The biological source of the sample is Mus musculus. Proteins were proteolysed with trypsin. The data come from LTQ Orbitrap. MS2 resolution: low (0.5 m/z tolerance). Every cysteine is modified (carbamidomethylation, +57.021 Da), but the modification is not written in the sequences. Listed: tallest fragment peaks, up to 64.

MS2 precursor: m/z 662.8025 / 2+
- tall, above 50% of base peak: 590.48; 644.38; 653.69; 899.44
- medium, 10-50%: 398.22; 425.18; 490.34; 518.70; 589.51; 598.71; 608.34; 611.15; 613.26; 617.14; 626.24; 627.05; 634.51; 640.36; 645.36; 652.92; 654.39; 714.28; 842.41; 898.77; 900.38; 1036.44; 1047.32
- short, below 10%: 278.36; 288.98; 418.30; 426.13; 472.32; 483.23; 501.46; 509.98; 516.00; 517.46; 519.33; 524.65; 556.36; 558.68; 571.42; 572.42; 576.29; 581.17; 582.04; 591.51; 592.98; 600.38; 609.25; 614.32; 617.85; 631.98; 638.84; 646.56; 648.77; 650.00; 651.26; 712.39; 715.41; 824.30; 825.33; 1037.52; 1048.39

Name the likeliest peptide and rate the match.
GACHGQTGMFPR[Label:13C(6)]
Probability: 99%

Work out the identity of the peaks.
288.98 = b3, 425.18 = y3, 426.13 = b4, 483.23 = b5, 518.70 = y9^2, 556.36 = y4, 598.71 = y10^2, 611.15 = b6, 613.26 = y5, 614.32 = y5 iso1, 634.51 = y11^2, 653.69 = prec-H2O^2, 714.28 = y6, 715.41 = y6 iso1, 824.30 = y7-H2O, 825.33 = y7-NH3, 842.41 = y7, 899.44 = y8, 1036.44 = y9, 1037.52 = y9 iso1, 1047.32 = b10, 1048.39 = b10 iso1